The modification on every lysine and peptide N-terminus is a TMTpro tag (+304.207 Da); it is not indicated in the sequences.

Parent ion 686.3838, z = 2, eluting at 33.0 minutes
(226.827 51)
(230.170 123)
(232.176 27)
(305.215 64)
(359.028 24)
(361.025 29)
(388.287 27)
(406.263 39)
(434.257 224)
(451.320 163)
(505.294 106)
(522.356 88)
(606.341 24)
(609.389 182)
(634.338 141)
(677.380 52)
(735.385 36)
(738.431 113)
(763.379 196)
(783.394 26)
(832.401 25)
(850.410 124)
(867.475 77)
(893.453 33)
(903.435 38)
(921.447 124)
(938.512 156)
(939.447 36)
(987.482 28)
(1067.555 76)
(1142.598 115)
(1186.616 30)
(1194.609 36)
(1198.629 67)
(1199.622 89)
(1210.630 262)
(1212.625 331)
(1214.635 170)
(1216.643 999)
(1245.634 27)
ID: EAEESAK
Probability: 99%
Alternative assignments: none
Modified residues: only the fixed ones
Theoretical neutral mass: 1370.7539 Da
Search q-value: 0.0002
Observed mass: 1370.753 Da
Order taken from the database: none
Ions assigned: {"305.22": "intact tag", "406.26": "a(1)", "434.26": "b(1)", "451.32": "y(1)", "505.29": "b(2)", "522.36": "y(2)", "606.34": "a(3)", "609.39": "y(3)", "634.34": "b(3)", "677.38": "precursor-H2O++", "735.39": "a(4)", "738.43": "y(4)", "763.38": "b(4)", "832.40": "b(5)-H2O", "850.41": "b(5)", "867.48": "y(5)", "893.45": "a(6)", "903.44": "b(6)-H2O", "921.45": "b(6)", "938.51": "y(6)"}

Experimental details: Proteolytic enzyme: trypsin. The spectra were recorded on Orbitrap Fusion Lumos.